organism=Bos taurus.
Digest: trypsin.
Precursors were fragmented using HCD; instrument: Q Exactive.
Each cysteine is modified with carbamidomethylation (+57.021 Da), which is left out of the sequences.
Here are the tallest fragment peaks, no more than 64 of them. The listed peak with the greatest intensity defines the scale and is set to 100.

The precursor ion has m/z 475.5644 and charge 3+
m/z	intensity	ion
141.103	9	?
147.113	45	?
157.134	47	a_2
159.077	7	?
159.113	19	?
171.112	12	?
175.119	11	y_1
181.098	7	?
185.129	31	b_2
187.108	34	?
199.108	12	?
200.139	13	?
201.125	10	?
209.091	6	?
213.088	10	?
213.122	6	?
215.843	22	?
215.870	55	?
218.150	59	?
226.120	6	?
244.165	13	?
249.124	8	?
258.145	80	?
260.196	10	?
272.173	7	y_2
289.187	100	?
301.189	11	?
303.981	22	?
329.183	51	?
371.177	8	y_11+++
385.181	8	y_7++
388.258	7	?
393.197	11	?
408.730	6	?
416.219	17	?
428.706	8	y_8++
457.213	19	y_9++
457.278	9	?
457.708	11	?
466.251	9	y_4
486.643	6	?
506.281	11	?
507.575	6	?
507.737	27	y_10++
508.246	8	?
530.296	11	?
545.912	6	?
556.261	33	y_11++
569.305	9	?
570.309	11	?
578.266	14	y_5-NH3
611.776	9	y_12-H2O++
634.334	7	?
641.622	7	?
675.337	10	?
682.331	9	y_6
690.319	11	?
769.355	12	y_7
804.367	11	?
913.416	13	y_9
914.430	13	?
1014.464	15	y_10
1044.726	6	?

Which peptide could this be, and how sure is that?
1. ALEPTGSSSEHGPR 99%